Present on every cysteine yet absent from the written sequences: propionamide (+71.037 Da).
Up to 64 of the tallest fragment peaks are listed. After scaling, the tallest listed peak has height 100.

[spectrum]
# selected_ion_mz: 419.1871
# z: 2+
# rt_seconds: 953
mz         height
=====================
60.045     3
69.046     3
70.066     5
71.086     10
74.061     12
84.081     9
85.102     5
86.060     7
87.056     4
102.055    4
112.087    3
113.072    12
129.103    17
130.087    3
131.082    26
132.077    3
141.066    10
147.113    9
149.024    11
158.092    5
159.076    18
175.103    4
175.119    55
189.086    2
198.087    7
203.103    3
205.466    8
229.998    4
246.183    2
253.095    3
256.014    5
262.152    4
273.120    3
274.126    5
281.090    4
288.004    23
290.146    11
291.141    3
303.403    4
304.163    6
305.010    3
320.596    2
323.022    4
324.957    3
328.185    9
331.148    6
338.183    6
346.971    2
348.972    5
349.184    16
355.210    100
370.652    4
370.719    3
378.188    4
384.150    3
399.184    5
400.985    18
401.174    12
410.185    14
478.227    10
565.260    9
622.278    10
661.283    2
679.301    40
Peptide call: GTGGSESSR
Confidence in the match: confident
Formula: C30H52N12O16
Monoisotopic mass: 836.3624 Da
Matched intensity: 42%
Bond coverage: 7 of 8
Source protein: SUN domain-containing protein 2 (SUN2, Q9UH99)
Location: 106-114
Assigned peaks:
- 175.119: y1 +R
- 262.152: y2 +S
- 349.184: y3 +S
- 478.227: y4 +E
- 565.260: y5 +S
- 622.278: y6 +G
- 679.301: y7 +G
- 159.076: b2 +GT
- 273.120: b4 +GG
- 158.092: y1-NH3
- 274.126: y5-H2O++
- 331.148: y7-H2O++
- 141.066: b2-H2O
- 198.087: b3-H2O
- 131.082: a2
- 410.185: precursor-H2O++
- 60.045: imm S
- 74.061: imm T
- 102.055: imm E
- 112.087: imm R-NH3

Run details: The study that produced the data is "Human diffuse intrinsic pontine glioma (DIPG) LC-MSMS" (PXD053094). The biological source of the sample is Homo sapiens. The protein sample was treated with trypsin for digestion. The fragmentation method was HCD, and the measurements were made on Q Exactive HF.